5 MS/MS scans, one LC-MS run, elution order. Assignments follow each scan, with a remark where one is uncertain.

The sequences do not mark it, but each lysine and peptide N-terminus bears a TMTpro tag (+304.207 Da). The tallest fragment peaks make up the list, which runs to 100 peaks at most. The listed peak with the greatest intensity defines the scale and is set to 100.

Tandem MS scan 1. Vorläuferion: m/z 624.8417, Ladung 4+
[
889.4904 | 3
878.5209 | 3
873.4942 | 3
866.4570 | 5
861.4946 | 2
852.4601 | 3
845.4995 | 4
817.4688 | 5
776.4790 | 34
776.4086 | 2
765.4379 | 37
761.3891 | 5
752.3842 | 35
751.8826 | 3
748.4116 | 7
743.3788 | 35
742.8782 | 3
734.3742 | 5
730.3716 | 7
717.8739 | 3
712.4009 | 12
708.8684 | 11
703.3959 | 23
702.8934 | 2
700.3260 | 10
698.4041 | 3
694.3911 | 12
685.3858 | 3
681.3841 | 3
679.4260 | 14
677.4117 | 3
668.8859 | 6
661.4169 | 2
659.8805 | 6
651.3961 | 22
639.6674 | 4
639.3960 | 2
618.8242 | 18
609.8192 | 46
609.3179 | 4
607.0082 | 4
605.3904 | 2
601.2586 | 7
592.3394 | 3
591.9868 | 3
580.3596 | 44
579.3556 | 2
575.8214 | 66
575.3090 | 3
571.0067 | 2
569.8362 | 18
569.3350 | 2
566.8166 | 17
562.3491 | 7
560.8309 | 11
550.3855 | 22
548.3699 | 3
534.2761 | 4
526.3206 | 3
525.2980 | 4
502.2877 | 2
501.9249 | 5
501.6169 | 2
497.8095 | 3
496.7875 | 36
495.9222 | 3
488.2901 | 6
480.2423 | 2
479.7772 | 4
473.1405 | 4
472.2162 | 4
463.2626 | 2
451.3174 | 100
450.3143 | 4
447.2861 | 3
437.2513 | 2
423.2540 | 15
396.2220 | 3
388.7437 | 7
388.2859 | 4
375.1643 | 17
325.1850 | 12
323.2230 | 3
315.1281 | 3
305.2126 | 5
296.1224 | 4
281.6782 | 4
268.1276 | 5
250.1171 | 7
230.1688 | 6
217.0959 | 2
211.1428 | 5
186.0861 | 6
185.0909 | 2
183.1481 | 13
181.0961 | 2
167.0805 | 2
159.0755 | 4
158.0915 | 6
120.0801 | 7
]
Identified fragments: 451.3174 = y1 +K | 580.3596 = y2 +E | 651.3961 = y3 +A | 765.4379 = y4 +N | 878.5209 = y5 +I | 488.2901 = y6^2 +P | 575.3090 = b5^2 | 618.8242 = b6^2 +S | 717.8739 = b8^2 +PT | 761.3891 = b9^2 +S | 866.4570 = b11^2 +PI | 562.3491 = y2-H2O | 281.6782 = y2-H2O^2 | 748.4116 = y4-NH3 | 861.4946 = y5-NH3 | 479.7772 = y6-NH3^2 | 447.2861 = b3-H3PO4^2 | 497.8095 = b4-H3PO4^2 | 526.3206 = b5-H3PO4^2 | 569.8362 = b6-H3PO4^2 | 609.8192 = b6-H2O^2 | 668.8859 = b8-H3PO4^2 | 708.8684 = b8-H2O^2 | 712.4009 = b9-H3PO4^2 | 752.3842 = b9-H2O^2 | 817.4688 = b11-H3PO4^2 | 158.0915 = int. NA-CO | 159.0755 = int. TG | 167.0805 = int. SP-H2O | 183.1481 = int. PI-CO | 185.0909 = int. SP | 186.0861 = int. NA | 211.1428 = int. PI | 315.1281 = int. NAE | 325.1850 = int. PIN | 396.2220 = int. PINA | 305.2126 = cleaved tag
Peptide candidates:
  KSS(+79.97)TGSPTSPINAEK [tentative]
  KS(+79.97)STGSPTSPINAEK [doubtful]
  KS(+79.97)STGSPTSPLNAEK [doubtful]

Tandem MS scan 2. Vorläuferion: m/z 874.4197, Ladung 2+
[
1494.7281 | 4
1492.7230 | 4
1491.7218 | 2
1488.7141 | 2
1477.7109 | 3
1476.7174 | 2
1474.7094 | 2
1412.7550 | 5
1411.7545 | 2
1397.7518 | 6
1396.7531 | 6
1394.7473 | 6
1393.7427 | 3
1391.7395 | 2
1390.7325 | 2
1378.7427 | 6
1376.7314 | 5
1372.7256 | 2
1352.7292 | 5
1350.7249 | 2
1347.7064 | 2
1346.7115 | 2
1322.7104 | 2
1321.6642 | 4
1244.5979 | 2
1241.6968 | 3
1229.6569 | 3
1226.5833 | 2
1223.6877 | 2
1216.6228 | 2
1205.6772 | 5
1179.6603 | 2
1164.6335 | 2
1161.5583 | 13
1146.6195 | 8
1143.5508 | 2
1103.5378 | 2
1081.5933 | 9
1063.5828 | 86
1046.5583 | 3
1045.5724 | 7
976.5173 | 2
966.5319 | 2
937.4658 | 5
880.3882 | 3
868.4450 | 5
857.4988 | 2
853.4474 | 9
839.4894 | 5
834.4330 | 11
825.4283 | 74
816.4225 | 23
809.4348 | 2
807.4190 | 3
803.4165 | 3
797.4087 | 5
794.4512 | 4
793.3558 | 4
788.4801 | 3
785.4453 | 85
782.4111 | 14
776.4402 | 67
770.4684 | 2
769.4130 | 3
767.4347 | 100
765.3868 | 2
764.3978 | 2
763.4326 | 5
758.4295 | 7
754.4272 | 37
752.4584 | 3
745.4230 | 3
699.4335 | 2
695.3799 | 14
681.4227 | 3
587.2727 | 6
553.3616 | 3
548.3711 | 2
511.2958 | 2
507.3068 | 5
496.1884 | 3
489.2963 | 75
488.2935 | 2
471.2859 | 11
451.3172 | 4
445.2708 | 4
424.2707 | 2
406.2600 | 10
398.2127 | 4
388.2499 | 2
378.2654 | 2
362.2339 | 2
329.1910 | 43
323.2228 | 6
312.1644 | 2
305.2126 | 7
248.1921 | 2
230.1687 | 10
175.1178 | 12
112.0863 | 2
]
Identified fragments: 175.1178 = y1 +R | 329.1910 = y3 +PG | 496.1884 = y4 +S(+79.97) | 793.3558 = y7 +PSL | 880.3882 = y8 +S | 1161.5583 = y11 +PLA | 406.2600 = b1 +T | 587.2727 = b2 +T(+79.97) | 797.4087 = b4 +PL | 868.4450 = b5 +A | 312.1644 = y3-NH3 | 398.2127 = y4-H3PO4 | 511.2958 = y5-H3PO4 | 695.3799 = y7-H3PO4 | 782.4111 = y8-H3PO4 | 853.4474 = y9-H3PO4 | 966.5319 = y10-H3PO4 | 1063.5828 = y11-H3PO4 | 1143.5508 = y11-H2O | 1244.5979 = y12-H3PO4 | 489.2963 = b2-H3PO4 | 699.4335 = b4-H3PO4 | 770.4684 = b5-H3PO4 | 857.4988 = b6-H3PO4 | 937.4658 = b6-H2O | 1321.6642 = b10-H3PO4 | 378.2654 = a1 | 769.4130 = a4 | 825.4283 = precursor-H3PO4^2 | 112.0863 = immonium R-NH3 | 305.2126 = cleaved tag
Peptide candidates:
  TT(+79.97)PLASPSLS(+79.97)PGR [confident]
Monoisotopic mass: 1746.8279 Da
Order not fixed by the main ion series: P3-L4, P7-L9, P11-G12

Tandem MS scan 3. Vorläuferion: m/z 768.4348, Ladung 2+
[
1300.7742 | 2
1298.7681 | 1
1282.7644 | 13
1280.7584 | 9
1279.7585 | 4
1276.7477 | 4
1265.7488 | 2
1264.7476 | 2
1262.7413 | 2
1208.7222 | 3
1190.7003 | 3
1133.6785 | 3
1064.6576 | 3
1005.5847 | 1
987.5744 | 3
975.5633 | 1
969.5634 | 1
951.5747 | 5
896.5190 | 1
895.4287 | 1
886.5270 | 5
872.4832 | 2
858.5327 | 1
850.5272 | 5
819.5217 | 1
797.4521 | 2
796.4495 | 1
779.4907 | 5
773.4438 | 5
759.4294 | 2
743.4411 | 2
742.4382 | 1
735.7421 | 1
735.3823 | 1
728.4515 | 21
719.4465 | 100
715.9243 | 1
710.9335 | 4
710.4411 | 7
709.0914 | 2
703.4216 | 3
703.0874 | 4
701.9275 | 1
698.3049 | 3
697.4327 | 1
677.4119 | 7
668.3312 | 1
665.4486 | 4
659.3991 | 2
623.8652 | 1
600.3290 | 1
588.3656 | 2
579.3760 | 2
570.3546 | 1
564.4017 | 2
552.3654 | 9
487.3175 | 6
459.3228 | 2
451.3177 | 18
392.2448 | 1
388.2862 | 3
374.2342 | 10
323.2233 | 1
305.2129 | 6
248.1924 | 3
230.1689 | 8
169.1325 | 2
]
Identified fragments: 451.3177 = y1 +K | 552.3654 = y2 +T | 665.4486 = y3 +L | 779.4907 = y4 +N | 850.5272 = y5 +A | 951.5747 = y6 +T | 1064.6576 = y7 +I | 487.3175 = b2-H3PO4 | 588.3656 = b3-H3PO4 | 668.3312 = b3-H2O | 659.3991 = b4-H3PO4 | 773.4438 = b5-H3PO4 | 886.5270 = b6-H3PO4 | 987.5744 = b7-H3PO4 | 719.4465 = precursor-H3PO4^2 | 759.4294 = precursor-H2O^2 | 305.2129 = cleaved tag
Peptide candidates:
  S(+79.97)ITANLTK [confident]
Monoisotopic mass: 1534.8617 Da
Order not fixed by the main ion series: none

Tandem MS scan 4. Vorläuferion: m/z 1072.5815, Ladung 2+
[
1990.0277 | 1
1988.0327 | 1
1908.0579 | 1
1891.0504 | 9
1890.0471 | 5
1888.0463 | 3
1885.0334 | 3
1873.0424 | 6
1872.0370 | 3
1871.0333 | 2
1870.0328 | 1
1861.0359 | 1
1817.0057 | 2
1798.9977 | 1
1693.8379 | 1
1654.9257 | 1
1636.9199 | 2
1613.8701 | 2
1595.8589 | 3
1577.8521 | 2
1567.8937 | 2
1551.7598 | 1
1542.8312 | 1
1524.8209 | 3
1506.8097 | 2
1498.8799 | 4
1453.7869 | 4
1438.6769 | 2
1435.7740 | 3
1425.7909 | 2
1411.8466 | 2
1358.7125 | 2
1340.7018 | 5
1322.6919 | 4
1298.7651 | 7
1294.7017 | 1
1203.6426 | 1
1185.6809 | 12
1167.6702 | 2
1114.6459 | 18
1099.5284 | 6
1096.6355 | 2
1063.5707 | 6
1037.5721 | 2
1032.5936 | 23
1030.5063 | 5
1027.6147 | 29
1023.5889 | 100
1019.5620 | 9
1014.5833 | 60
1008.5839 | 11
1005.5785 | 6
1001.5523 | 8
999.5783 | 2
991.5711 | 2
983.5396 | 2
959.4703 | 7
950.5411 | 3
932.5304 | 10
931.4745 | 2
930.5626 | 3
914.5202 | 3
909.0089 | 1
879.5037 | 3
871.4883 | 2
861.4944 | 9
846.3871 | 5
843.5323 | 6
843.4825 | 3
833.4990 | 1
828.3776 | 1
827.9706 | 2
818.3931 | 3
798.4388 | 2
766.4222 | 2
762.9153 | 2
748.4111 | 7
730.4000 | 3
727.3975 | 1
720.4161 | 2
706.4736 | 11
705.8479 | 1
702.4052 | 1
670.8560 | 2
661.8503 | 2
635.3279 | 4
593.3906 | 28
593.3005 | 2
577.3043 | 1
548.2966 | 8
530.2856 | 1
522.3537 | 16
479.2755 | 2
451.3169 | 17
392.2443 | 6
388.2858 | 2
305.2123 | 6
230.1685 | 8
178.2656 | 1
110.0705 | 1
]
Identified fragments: 451.3169 = y1 +K | 522.3537 = y2 +A | 593.3906 = y3 +A | 706.4736 = y4 +I | 843.5323 = y5 +H | 930.5626 = y6 +S | 1027.6147 = y7 +P | 1114.6459 = y8 +S | 1185.6809 = y9 +A | 1298.7651 = y10 +L | 1411.8466 = y11 +L | 1498.8799 = y12 +S | 392.2443 = b1 +S | 479.2755 = b2 +S | 846.3871 = b5 +S(+79.97)SL | 959.4703 = b6 +L | 1030.5063 = b7 +A | 1438.6769 = b11 | 1551.7598 = b12 +I | 1693.8379 = b14 +AA | 1096.6355 = y8-H2O | 1167.6702 = y9-H2O | 1567.8937 = y13-H3PO4 | 1654.9257 = y14-H3PO4 | 827.9706 = y14-H3PO4^2 | 548.2966 = b3-H3PO4 | 635.3279 = b4-H3PO4 | 748.4111 = b5-H3PO4 | 828.3776 = b5-H2O | 861.4944 = b6-H3PO4 | 932.5304 = b7-H3PO4 | 1019.5620 = b8-H3PO4 | 1099.5284 = b8-H2O | 1203.6426 = b10-H3PO4 | 1340.7018 = b11-H3PO4 | 670.8560 = b11-H3PO4^2 | 1453.7869 = b12-H3PO4 | 727.3975 = b12-H3PO4^2 | 1524.8209 = b13-H3PO4 | 762.9153 = b13-H3PO4^2 | 1595.8589 = b14-H3PO4 | 798.4388 = b14-H3PO4^2 | 818.3931 = a5 | 931.4745 = a6 | 1023.5889 = precursor-H3PO4^2 | 1063.5707 = precursor-H2O^2 | 577.3043 = int. PSHIAA | 110.0705 = immonium H | 305.2123 = cleaved tag
Peptide candidates:
  SSS(+79.97)SLLASPSHIAAK [fairly confident]
Monoisotopic mass: 2143.1535 Da
Order not fixed by the main ion series: none

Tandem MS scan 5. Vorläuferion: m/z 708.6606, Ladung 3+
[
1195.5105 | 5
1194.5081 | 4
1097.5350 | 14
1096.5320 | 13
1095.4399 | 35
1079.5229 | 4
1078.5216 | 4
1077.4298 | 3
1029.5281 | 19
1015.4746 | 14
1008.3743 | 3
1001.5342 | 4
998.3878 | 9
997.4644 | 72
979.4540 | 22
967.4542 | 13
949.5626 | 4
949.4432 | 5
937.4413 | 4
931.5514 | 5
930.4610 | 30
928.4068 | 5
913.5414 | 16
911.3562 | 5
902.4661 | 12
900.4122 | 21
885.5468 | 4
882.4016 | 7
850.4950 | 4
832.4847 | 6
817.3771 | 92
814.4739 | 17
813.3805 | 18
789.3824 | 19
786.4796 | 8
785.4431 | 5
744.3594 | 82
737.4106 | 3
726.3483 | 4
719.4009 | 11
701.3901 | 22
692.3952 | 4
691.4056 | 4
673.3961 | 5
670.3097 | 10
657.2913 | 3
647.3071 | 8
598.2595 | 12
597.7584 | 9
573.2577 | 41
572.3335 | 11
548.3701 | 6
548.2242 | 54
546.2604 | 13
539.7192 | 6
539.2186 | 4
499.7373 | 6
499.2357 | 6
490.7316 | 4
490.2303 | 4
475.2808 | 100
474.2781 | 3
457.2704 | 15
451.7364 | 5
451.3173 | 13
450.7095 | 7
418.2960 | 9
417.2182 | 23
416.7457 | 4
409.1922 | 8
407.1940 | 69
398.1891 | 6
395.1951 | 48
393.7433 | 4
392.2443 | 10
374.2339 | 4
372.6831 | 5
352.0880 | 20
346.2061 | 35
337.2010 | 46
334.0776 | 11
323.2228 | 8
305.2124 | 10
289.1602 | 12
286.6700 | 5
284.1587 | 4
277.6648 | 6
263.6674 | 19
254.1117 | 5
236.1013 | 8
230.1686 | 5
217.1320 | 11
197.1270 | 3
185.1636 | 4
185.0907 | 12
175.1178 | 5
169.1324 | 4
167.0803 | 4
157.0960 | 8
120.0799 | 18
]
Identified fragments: 175.1178 = y1 +R | 289.1602 = y3 +GG | 417.2182 = y4 +Q | 546.2604 = y5 +E | 647.3071 = y6 +T | 744.3594 = y7 +P | 372.6831 = y7^2 | 911.3562 = y8 +S(+79.97) | 998.3878 = y9 +S | 1095.4399 = y10 +P | 548.2242 = y10^2 | 1194.5081 = y11 +V | 597.7584 = y11^2 | 392.2443 = b1 +S | 573.2577 = b2 +T(+79.97) | 670.3097 = b3 +P | 817.3771 = b4 +F | 930.4610 = b5 +I | 1029.5281 = b6 +V | 726.3483 = y7-H2O | 813.3805 = y8-H3PO4 | 407.1940 = y8-H3PO4^2 | 900.4122 = y9-H3PO4 | 450.7095 = y9-H3PO4^2 | 997.4644 = y10-H3PO4 | 1077.4298 = y10-H2O | 499.2357 = y10-H3PO4^2 | 539.2186 = y10-H2O^2 | 1096.5320 = y11-H3PO4 | 475.2808 = b2-H3PO4 | 572.3335 = b3-H3PO4 | 719.4009 = b4-H3PO4 | 832.4847 = b5-H3PO4 | 931.5514 = b6-H3PO4 | 789.3824 = a4 | 902.4661 = a5 | 1001.5342 = a6 | 157.0960 = int. PS-CO | 167.0803 = int. PS-H2O | 169.1324 = int. VP-CO | 185.0907 = int. PS | 197.1270 = int. VP | 284.1587 = int. VPS | 334.0776 = int. PSS(+79.97)-H2O | 352.0880 = int. PSS(+79.97) | 120.0799 = immonium F | 305.2124 = cleaved tag | 499.7373 = y10-H3PO4^2 iso1 | 598.2595 = y11^2 iso1 | 1097.5350 = y11-H3PO4 iso1 | 1195.5105 = y11 iso1
Peptide candidates:
  ST(+79.97)PFIVPSS(+79.97)PTEQGGR [confident]
Monoisotopic mass: 2122.9662 Da
Order not fixed by the main ion series: none

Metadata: TMT-labelled peptides enriched for phosphopeptides (pS/pT/pY), fractionated, analysed by LC-MS with a 180 min gradient. Experimental condition: fraction: 5. Digestion protease: trypsin. Spectra were acquired by HCD fragmentation.